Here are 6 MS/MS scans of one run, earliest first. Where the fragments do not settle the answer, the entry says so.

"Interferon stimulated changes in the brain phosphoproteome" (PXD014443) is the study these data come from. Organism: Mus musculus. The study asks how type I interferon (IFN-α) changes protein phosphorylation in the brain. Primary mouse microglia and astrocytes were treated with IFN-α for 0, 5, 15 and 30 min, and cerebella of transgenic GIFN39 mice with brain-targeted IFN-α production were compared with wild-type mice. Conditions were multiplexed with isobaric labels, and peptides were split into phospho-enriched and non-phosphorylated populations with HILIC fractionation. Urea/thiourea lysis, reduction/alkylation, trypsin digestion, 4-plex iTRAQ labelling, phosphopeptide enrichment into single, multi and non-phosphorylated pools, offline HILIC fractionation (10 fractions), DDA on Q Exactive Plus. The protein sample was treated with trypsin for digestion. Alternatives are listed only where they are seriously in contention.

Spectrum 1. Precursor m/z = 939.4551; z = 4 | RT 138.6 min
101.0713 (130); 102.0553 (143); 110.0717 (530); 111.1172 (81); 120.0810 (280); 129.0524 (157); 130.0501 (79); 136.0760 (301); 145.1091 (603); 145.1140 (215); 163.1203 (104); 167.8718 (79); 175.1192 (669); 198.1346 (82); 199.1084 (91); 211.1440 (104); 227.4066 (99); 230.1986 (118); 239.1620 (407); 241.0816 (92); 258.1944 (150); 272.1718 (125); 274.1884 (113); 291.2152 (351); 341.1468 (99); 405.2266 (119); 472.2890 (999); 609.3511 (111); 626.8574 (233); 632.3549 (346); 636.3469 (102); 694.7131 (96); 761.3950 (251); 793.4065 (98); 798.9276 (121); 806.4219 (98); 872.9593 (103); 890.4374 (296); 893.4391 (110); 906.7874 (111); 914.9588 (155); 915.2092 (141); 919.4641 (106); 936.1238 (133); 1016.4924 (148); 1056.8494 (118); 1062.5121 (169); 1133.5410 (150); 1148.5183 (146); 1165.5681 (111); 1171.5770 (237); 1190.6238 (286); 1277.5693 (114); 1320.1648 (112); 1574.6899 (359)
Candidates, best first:
- [+144.1021]-IVN[+0.9840]HLEK[+144.1021]ES[+79.9663]QEFLRSPEAEEEEEQVMVR via the M+1 peak [90%]
Modified residues: an iTRAQ 4-plex tag on the N-terminus, deamidation on N3, an iTRAQ 4-plex tag on K7 and phosphorylation on S9; Taxon: Mus musculus
Peak assignments:
101.0713 (130) <immonium Q>; 102.0553 (143) <immonium E>; 110.0717 (530) <immonium H>; 111.1172 (81) <?>; 120.0810 (280) <immonium F>; 129.0524 (157) <?>; 130.0501 (79) <?>; 136.0760 (301) <?>; 145.1091 (603) <cleaved tag>; 145.1140 (215) <?>; 163.1203 (104) <?>; 167.8718 (79) <?>; 175.1192 (669) <y1>; 198.1346 (82) <?>; 199.1084 (91) <?>; 211.1440 (104) <?>; 227.4066 (99) <?>; 230.1986 (118) <a1>; 239.1620 (407) <?>; 241.0816 (92) <?>; 258.1944 (150) <b1>; 272.1718 (125) <?>; 274.1884 (113) <y2>; 291.2152 (351) <?>; 341.1468 (99) <?>; 405.2266 (119) <y3>; 472.2890 (999) <b3>; 609.3511 (111) <b4>; 626.8574 (233) <b8++>; 632.3549 (346) <y5>; 636.3469 (102) <?>; 694.7131 (96) <?>; 761.3950 (251) <y6>; 793.4065 (98) <?>; 798.9276 (121) <?>; 806.4219 (98) <?>; 872.9593 (103) <?>; 890.4374 (296) <y7>; 893.4391 (110) <?>; 906.7874 (111) <?>; 914.9588 (155) <?>; 915.2092 (141) <?>; 919.4641 (106) <?>; 936.1238 (133) <?>; 1016.4924 (148) <?>; 1056.8494 (118) <?>; 1062.5121 (169) <?>; 1133.5410 (150) <?>; 1148.5183 (146) <y9>; 1165.5681 (111) <?>; 1171.5770 (237) <?>; 1190.6238 (286) <?>; 1277.5693 (114) <y10>; 1320.1648 (112) <?>; 1574.6899 (359) <y13>

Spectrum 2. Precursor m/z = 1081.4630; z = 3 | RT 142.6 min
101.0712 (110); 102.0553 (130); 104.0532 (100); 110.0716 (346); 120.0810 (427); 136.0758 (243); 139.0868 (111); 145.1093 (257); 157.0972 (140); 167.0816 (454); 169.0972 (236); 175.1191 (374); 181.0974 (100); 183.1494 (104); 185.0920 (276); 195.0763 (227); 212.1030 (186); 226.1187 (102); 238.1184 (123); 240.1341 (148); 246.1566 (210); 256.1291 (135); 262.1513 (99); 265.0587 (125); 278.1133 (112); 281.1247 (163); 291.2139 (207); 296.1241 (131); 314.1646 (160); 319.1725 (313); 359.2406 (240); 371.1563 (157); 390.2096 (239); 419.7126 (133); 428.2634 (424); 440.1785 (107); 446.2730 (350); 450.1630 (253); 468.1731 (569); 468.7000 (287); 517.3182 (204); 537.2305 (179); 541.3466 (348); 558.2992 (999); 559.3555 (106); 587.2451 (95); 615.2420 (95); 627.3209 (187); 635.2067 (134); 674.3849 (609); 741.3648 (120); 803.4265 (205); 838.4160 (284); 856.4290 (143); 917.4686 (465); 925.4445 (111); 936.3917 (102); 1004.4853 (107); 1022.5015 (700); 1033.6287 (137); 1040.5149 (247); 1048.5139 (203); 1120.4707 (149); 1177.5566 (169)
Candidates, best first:
- [+144.1021]-TISIDENMEPS[+79.9663]PTGDFYPSPNS[+79.9663]PAAGSR via the M+1 peak [85%]
- [+144.1021]-TISIDENMEPSPT[+79.9663]GDFYPSPNS[+79.9663]PAAGSR via the M+1 peak [10%]
Modified residues: an iTRAQ 4-plex tag on the N-terminus, phosphorylation on S11 and phosphorylation on S22
Peak assignments for the first candidate:
101.0712 (110) <?>; 102.0553 (130) <immonium E>; 104.0532 (100) <immonium M>; 110.0716 (346) <?>; 120.0810 (427) <immonium F>; 136.0758 (243) <immonium Y>; 139.0868 (111) <?>; 145.1093 (257) <cleaved tag>; 157.0972 (140) <int(PS-CO)>; 167.0816 (454) <int(PS-H2O)>; 169.0972 (236) <int(PA)>; 175.1191 (374) <y1>; 181.0974 (100) <?>; 183.1494 (104) <?>; 185.0920 (276) <int(PS)>; 195.0763 (227) <?>; 212.1030 (186) <int(PN)>; 226.1187 (102) <?>; 238.1184 (123) <int(PTG-H2O)>; 240.1341 (148) <int(PAA)>; 246.1566 (210) <b1>; 256.1291 (135) <int(PTG)>; 262.1513 (99) <y2>; 265.0587 (125) <int(PS[+79.9663])>; 278.1133 (112) <?>; 281.1247 (163) <?>; 291.2139 (207) <?>; 296.1241 (131) <?>; 314.1646 (160) <y7-H3PO4++>; 319.1725 (313) <y3>; 359.2406 (240) <b2>; 371.1563 (157) <int(PTGD)>; 390.2096 (239) <y4>; 419.7126 (133) <y9-H3PO4++>; 428.2634 (424) <b3-H2O>; 440.1785 (107) <?>; 446.2730 (350) <b3>; 450.1630 (253) <?>; 468.1731 (569) <?>; 468.7000 (287) <y9++>; 517.3182 (204) <?>; 537.2305 (179) <?>; 541.3466 (348) <b4-H2O>; 558.2992 (999) <y6>; 559.3555 (106) <b4>; 587.2451 (95) <?>; 615.2420 (95) <?>; 627.3209 (187) <y7-H3PO4>; 635.2067 (134) <int(PS[+79.9663]PTGD)>; 674.3849 (609) <b5>; 741.3648 (120) <y8-H3PO4>; 803.4265 (205) <b6>; 838.4160 (284) <y9-H3PO4>; 856.4290 (143) <?>; 917.4686 (465) <b7>; 925.4445 (111) <y10-H3PO4>; 936.3917 (102) <y9>; 1004.4853 (107) <?>; 1022.5015 (700) <y11-H3PO4>; 1033.6287 (137) <?>; 1040.5149 (247) <?>; 1048.5139 (203) <b8>; 1120.4707 (149) <y11>; 1177.5566 (169) <b9>

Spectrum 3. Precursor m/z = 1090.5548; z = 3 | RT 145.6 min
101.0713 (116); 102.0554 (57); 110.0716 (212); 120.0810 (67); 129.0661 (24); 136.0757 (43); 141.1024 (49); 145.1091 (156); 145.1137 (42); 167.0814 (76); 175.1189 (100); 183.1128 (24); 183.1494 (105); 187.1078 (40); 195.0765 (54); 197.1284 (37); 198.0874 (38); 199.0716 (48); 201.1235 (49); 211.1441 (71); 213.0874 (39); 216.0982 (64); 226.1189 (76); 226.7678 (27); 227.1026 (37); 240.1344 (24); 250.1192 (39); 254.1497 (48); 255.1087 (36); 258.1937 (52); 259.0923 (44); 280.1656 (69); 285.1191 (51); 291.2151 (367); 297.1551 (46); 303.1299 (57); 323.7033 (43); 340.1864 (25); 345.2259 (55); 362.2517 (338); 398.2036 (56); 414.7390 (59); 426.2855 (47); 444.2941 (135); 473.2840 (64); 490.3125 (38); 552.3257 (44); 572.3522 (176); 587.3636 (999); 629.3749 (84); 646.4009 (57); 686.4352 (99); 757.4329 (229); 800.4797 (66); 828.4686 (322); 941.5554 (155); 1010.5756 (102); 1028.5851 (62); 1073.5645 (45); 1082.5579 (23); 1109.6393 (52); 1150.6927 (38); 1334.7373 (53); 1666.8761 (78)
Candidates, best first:
- [+144.1021]-LSVQGQAISVVGSQSTMS[+79.9663]PLEEEVPQAK[+144.1021] via the M+2 peak [65%]
- [+144.1021]-LSVQGQAISVVGSQS[+79.9663]TMSPLEEEVPQAK[+144.1021] via the M+2 peak [10%]
- [+144.1021]-LSVQGQAISVVGS[+79.9663]QSTMSPLEEEVPQAK[+144.1021] via the M+2 peak [10%]
- [+144.1021]-LSVQGQAISVVGSQST[+79.9663]MSPLEEEVPQAK[+144.1021] via the M+2 peak [10%]
Taxon: Mus musculus
Peak assignments for the first candidate:
101.0713 (116) <immonium Q>; 102.0554 (57) <immonium E>; 110.0716 (212) <?>; 120.0810 (67) <?>; 129.0661 (24) <?>; 136.0757 (43) <?>; 141.1024 (49) <?>; 145.1091 (156) <cleaved tag>; 145.1137 (42) <?>; 167.0814 (76) <?>; 175.1189 (100) <?>; 183.1128 (24) <int(IS-H2O)>; 183.1494 (105) <int(PL-CO)>; 187.1078 (40) <int(SV)>; 195.0765 (54) <?>; 197.1284 (37) <int(VP)>; 198.0874 (38) <int(SQ-H2O)>; 199.0716 (48) <?>; 201.1235 (49) <int(IS)>; 211.1441 (71) <int(PL)>; 213.0874 (39) <?>; 216.0982 (64) <int(SQ)>; 226.1189 (76) <int(PQ)>; 226.7678 (27) <?>; 227.1026 (37) <?>; 240.1344 (24) <?>; 250.1192 (39) <?>; 254.1497 (48) <?>; 255.1087 (36) <?>; 258.1937 (52) <b1>; 259.0923 (44) <int(EE)>; 280.1656 (69) <?>; 285.1191 (51) <int(SQS-H2O)>; 291.2151 (367) <y1>; 297.1551 (46) <int(PQA)>; 303.1299 (57) <int(SQS)>; 323.7033 (43) <?>; 340.1864 (25) <int(PLE)>; 345.2259 (55) <b2>; 362.2517 (338) <y2>; 398.2036 (56) <?>; 414.7390 (59) <?>; 426.2855 (47) <b3-H2O>; 444.2941 (135) <b3>; 473.2840 (64) <y3-NH3>; 490.3125 (38) <y3>; 552.3257 (44) <?>; 572.3522 (176) <b4>; 587.3636 (999) <y4>; 629.3749 (84) <b5>; 646.4009 (57) <?>; 686.4352 (99) <y5>; 757.4329 (229) <b6>; 800.4797 (66) <a7>; 828.4686 (322) <b7>; 941.5554 (155) <b8>; 1010.5756 (102) <b9-H2O>; 1028.5851 (62) <b9>; 1073.5645 (45) <y8>; 1082.5579 (23) <?>; 1109.6393 (52) <b10-H2O>; 1150.6927 (38) <?>; 1334.7373 (53) <?>; 1666.8761 (78) <?>

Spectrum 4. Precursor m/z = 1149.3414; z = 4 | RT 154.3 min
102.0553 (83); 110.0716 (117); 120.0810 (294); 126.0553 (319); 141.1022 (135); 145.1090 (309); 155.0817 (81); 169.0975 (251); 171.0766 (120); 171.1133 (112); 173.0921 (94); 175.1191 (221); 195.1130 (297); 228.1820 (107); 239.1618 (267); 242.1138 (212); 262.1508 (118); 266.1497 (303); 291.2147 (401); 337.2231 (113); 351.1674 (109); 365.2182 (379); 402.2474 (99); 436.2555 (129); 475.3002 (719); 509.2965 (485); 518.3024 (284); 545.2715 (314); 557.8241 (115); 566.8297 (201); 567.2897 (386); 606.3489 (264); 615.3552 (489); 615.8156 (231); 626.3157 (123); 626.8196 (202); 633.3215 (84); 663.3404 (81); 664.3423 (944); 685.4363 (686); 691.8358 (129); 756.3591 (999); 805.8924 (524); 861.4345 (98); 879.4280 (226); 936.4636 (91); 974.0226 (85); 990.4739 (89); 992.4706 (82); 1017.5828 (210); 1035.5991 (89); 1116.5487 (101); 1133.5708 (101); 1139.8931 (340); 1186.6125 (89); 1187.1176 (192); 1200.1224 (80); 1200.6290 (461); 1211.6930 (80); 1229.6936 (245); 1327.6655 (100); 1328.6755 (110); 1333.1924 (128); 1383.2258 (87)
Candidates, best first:
- [+144.1021]-RQAFTPSSTMMEVFLQEK[+144.1021]PPAVATSTAAPPPPSS[+79.9663]PLPSK[+144.1021] via the M+1 peak [70%]
- [+144.1021]-RQAFTPSSTMMEVFLQEK[+144.1021]PPAVATSTAAPPPPS[+79.9663]SPLPSK[+144.1021] via the M+1 peak [15%]
Peak assignments for the first candidate:
102.0553 (83) <immonium E>; 110.0716 (117) <?>; 120.0810 (294) <immonium F>; 126.0553 (319) <?>; 141.1022 (135) <int(PA-CO)>; 145.1090 (309) <cleaved tag>; 155.0817 (81) <int(AT-H2O)>; 169.0975 (251) <int(PA)>; 171.0766 (120) <?>; 171.1133 (112) <int(AV)>; 173.0921 (94) <int(AT)>; 175.1191 (221) <?>; 195.1130 (297) <int(PP)>; 228.1820 (107) <?>; 239.1618 (267) <?>; 242.1138 (212) <?>; 262.1508 (118) <?>; 266.1497 (303) <int(PPA)>; 291.2147 (401) <y1>; 337.2231 (113) <?>; 351.1674 (109) <?>; 365.2182 (379) <int(PPAV)>; 402.2474 (99) <int(EK[+144.1021])>; 436.2555 (129) <int(PPAVA)>; 475.3002 (719) <y3>; 509.2965 (485) <?>; 518.3024 (284) <y9-H3PO4++>; 545.2715 (314) <?>; 557.8241 (115) <?>; 566.8297 (201) <y10-H3PO4++>; 567.2897 (386) <y9++>; 606.3489 (264) <?>; 615.3552 (489) <y11-H3PO4++>; 615.8156 (231) <y10++>; 626.3157 (123) <b10++>; 626.8196 (202) <b10++ isotope>; 633.3215 (84) <?>; 663.3404 (81) <?>; 664.3423 (944) <y11++>; 685.4363 (686) <y5>; 691.8358 (129) <b11++>; 756.3591 (999) <b12++>; 805.8924 (524) <b13++>; 861.4345 (98) <?>; 879.4280 (226) <b14++>; 936.4636 (91) <?>; 974.0226 (85) <?>; 990.4739 (89) <?>; 992.4706 (82) <?>; 1017.5828 (210) <?>; 1035.5991 (89) <y9-H3PO4>; 1116.5487 (101) <y9-NH3>; 1133.5708 (101) <y9>; 1139.8931 (340) <?>; 1186.6125 (89) <b31+++>; 1187.1176 (192) <?>; 1200.1224 (80) <?>; 1200.6290 (461) <?>; 1211.6930 (80) <?>; 1229.6936 (245) <y11-H3PO4>; 1327.6655 (100) <y11>; 1328.6755 (110) <y11 isotope>; 1333.1924 (128) <b21++>; 1383.2258 (87) <?>

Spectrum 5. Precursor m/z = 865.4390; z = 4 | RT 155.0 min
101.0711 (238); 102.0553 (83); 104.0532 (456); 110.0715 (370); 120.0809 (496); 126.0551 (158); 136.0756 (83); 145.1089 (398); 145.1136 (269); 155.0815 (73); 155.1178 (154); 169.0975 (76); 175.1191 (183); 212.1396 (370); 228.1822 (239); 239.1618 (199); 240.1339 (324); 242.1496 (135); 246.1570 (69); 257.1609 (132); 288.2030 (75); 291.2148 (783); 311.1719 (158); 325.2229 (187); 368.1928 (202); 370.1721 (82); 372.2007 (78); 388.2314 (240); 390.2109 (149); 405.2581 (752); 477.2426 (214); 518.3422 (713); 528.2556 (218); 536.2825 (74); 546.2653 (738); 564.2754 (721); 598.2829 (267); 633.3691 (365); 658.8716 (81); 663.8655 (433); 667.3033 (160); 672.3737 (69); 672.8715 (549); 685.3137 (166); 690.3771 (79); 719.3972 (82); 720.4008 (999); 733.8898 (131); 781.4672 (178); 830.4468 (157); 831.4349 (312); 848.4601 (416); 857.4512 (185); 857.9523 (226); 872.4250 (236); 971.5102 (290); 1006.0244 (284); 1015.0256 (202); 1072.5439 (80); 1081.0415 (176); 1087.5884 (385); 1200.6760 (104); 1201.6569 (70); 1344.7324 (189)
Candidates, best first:
- [+144.1021]-TGSSSPPGGLSK[+144.1021]PGSQLDSMLGS[+79.9663]LQSDLNK[+144.1021] via the M+1 peak [98%]
Modified residues: an iTRAQ 4-plex tag on the N-terminus, an iTRAQ 4-plex tag on K12, phosphorylation on S23 and an iTRAQ 4-plex tag on K30; Taxon: Mus musculus
Peak assignments:
101.0711 (238) <immonium Q>; 102.0553 (83) <?>; 104.0532 (456) <immonium M>; 110.0715 (370) <?>; 120.0809 (496) <?>; 126.0551 (158) <?>; 136.0756 (83) <?>; 145.1089 (398) <cleaved tag>; 145.1136 (269) <?>; 155.0815 (73) <int(PG)>; 155.1178 (154) <?>; 169.0975 (76) <?>; 175.1191 (183) <?>; 212.1396 (370) <?>; 228.1822 (239) <?>; 239.1618 (199) <?>; 240.1339 (324) <?>; 242.1496 (135) <int(QL)>; 246.1570 (69) <b1>; 257.1609 (132) <?>; 288.2030 (75) <?>; 291.2148 (783) <y1>; 311.1719 (158) <?>; 325.2229 (187) <?>; 368.1928 (202) <?>; 370.1721 (82) <int(PGSQ)>; 372.2007 (78) <b3-H2O>; 388.2314 (240) <y2-NH3>; 390.2109 (149) <b3>; 405.2581 (752) <y2>; 477.2426 (214) <b4>; 518.3422 (713) <y3>; 528.2556 (218) <?>; 536.2825 (74) <a5>; 546.2653 (738) <b5-H2O>; 564.2754 (721) <b5>; 598.2829 (267) <int(PGSQLD)>; 633.3691 (365) <y4>; 658.8716 (81) <?>; 663.8655 (433) <b12-H2O++>; 667.3033 (160) <?>; 672.3737 (69) <?>; 672.8715 (549) <b12++>; 685.3137 (166) <?>; 690.3771 (79) <?>; 719.3972 (82) <?>; 720.4008 (999) <y5>; 733.8898 (131) <?>; 781.4672 (178) <?>; 830.4468 (157) <y6-H2O>; 831.4349 (312) <y6-NH3>; 848.4601 (416) <y6>; 857.4512 (185) <b16++>; 857.9523 (226) <b16++ isotope>; 872.4250 (236) <b9>; 971.5102 (290) <b18++>; 1006.0244 (284) <b19-H2O++>; 1015.0256 (202) <b19++>; 1072.5439 (80) <b11>; 1081.0415 (176) <?>; 1087.5884 (385) <y9-H3PO4>; 1200.6760 (104) <y10-H3PO4>; 1201.6569 (70) <?>; 1344.7324 (189) <b12>

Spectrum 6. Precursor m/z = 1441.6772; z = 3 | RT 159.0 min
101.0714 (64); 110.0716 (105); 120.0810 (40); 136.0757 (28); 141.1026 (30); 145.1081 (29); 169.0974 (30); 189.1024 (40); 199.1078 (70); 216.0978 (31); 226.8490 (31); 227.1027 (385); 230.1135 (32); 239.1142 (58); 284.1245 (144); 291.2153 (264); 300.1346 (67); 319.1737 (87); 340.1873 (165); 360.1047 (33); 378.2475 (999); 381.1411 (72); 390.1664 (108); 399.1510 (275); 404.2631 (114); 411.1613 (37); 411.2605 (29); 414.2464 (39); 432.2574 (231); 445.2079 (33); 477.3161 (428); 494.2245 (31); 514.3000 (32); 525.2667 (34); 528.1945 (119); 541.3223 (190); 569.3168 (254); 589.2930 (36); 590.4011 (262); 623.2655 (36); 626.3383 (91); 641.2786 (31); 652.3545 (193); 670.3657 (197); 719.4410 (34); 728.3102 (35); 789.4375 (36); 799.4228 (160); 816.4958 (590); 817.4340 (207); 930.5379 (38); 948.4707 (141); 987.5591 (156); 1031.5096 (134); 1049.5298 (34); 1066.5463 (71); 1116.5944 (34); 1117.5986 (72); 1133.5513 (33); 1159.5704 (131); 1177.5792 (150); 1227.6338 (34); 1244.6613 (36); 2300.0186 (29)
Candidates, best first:
- [+144.1021]-SSIHTFMTQPEY[+79.9663]PADDELSQSFLDIQEGNPELVSK[+144.1021] via the M+2 peak [35%]
- [+144.1021]-SSIHTFMTQPEYPADDELSQS[+79.9663]FLDIQEGNPELVSK[+144.1021] via the M+2 peak [30%]
- [+144.1021]-SSIHTFMTQPEYPADDELS[+79.9663]QSFLDIQEGNPELVSK[+144.1021] via the M+2 peak [30%]
Taxon: Mus musculus
Peak assignments for the first candidate:
101.0714 (64) <immonium Q>; 110.0716 (105) <immonium H>; 120.0810 (40) <immonium F>; 136.0757 (28) <immonium Y>; 141.1026 (30) <int(PA-CO)>; 145.1081 (29) <cleaved tag>; 169.0974 (30) <int(PA)>; 189.1024 (40) <?>; 199.1078 (70) <int(PE-CO)>; 216.0978 (31) <int(SQ)>; 226.8490 (31) <?>; 227.1027 (385) <int(PE)>; 230.1135 (32) <int(TQ)>; 239.1142 (58) <int(HT)>; 284.1245 (144) <int(PAD)>; 291.2153 (264) <y1>; 300.1346 (67) <?>; 319.1737 (87) <b2>; 340.1873 (165) <int(PEL)>; 360.1047 (33) <int(DDE)>; 378.2475 (999) <y2>; 381.1411 (72) <?>; 390.1664 (108) <?>; 399.1510 (275) <int(PADD)>; 404.2631 (114) <a3>; 411.1613 (37) <?>; 411.2605 (29) <?>; 414.2464 (39) <b3-H2O>; 432.2574 (231) <b3>; 445.2079 (33) <?>; 477.3161 (428) <y3>; 494.2245 (31) <?>; 514.3000 (32) <?>; 525.2667 (34) <b8++>; 528.1945 (119) <int(PADDE)>; 541.3223 (190) <a4>; 569.3168 (254) <b4>; 589.2930 (36) <b9++>; 590.4011 (262) <y4>; 623.2655 (36) <?>; 626.3383 (91) <?>; 641.2786 (31) <int(PADDEL)>; 652.3545 (193) <b5-H2O>; 670.3657 (197) <b5>; 719.4410 (34) <y5>; 728.3102 (35) <?>; 789.4375 (36) <a6>; 799.4228 (160) <b6-H2O>; 816.4958 (590) <y6>; 817.4340 (207) <b6>; 930.5379 (38) <y7>; 948.4707 (141) <b7>; 987.5591 (156) <y8>; 1031.5096 (134) <b8-H2O>; 1049.5298 (34) <b8>; 1066.5463 (71) <?>; 1116.5944 (34) <y9>; 1117.5986 (72) <y9 isotope>; 1133.5513 (33) <?>; 1159.5704 (131) <b9-H2O>; 1177.5792 (150) <b9>; 1227.6338 (34) <y10-NH3>; 1244.6613 (36) <y10>; 2300.0186 (29) <?>